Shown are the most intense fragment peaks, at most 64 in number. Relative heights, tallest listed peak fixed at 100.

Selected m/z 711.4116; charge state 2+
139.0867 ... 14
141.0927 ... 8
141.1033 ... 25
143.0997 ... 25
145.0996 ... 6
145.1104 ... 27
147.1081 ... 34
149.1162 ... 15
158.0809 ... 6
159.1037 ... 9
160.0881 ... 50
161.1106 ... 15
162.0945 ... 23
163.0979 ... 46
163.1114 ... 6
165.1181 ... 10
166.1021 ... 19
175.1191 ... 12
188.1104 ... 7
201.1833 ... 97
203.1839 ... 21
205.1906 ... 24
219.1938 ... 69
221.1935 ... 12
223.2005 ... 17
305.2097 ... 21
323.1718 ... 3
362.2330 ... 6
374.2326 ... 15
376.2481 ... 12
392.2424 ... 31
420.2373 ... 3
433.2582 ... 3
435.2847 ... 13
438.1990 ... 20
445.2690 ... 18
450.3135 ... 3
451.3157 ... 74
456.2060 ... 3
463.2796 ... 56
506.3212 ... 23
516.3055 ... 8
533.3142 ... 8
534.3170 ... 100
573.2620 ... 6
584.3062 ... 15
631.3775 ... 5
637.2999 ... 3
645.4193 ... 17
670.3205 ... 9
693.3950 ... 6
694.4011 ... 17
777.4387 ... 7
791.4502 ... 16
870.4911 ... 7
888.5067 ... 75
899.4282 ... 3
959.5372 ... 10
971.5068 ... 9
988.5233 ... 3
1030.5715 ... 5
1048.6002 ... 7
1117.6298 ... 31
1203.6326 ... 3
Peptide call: [+304.2054]-SAAPPGADK[+304.2054]
Match probability: 99%
Competing matches: nothing close
PTMs: an iTRAQ 8-plex tag on the N-terminus and an iTRAQ 8-plex tag on K9; Calculated mass: 1420.8136 Da; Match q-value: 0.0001; Species: Acanthochromis polyacanthus; Measured neutral mass: 1420.809 Da
Fragment matches:
139.0867 ... 14 = none
141.0927 ... 8 = none
141.1033 ... 25 = none
143.0997 ... 25 = none
145.0996 ... 6 = none
145.1104 ... 27 = none
147.1081 ... 34 = none
149.1162 ... 15 = none
158.0809 ... 6 = none
159.1037 ... 9 = none
160.0881 ... 50 = none
161.1106 ... 15 = none
162.0945 ... 23 = none
163.0979 ... 46 = none
163.1114 ... 6 = none
165.1181 ... 10 = none
166.1021 ... 19 = none
175.1191 ... 12 = none
188.1104 ... 7 = none
201.1833 ... 97 = none
203.1839 ... 21 = none
205.1906 ... 24 = none
219.1938 ... 69 = none
221.1935 ... 12 = none
223.2005 ... 17 = none
305.2097 ... 21 = whole tag
323.1718 ... 3 = internal APPG
362.2330 ... 6 = none
374.2326 ... 15 = none
376.2481 ... 12 = none
392.2424 ... 31 = b1
420.2373 ... 3 = none
433.2582 ... 3 = none
435.2847 ... 13 = a2
438.1990 ... 20 = internal PPGAD
445.2690 ... 18 = b2-H2O
450.3135 ... 3 = none
451.3157 ... 74 = y1
456.2060 ... 3 = none
463.2796 ... 56 = b2
506.3212 ... 23 = a3
516.3055 ... 8 = b3-H2O
533.3142 ... 8 = none
534.3170 ... 100 = b3
573.2620 ... 6 = none
584.3062 ... 15 = none
631.3775 ... 5 = none
637.2999 ... 3 = none
645.4193 ... 17 = none
670.3205 ... 9 = none
693.3950 ... 6 = none
694.4011 ... 17 = y4
777.4387 ... 7 = none
791.4502 ... 16 = y5
870.4911 ... 7 = y6-H2O
888.5067 ... 75 = y6
899.4282 ... 3 = none
959.5372 ... 10 = y7
971.5068 ... 9 = b8
988.5233 ... 3 = none
1030.5715 ... 5 = y8
1048.6002 ... 7 = none
1117.6298 ... 31 = none
1203.6326 ... 3 = none

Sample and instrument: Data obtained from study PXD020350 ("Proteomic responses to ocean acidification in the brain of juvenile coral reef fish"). organism=Acanthochromis polyacanthus. Sample conditions: material: whole brain; time: juvenile, 5 weeks old; extract: protein, tryptic peptides, SCX fractionated; mixed channels: control and elevated CO2 (short-term, long-term, inter-generational) for sensitive and tolerant parental phenotypes. Proteins were cut into peptides with trypsin. The instrument in this experiment was Q Exactive HF.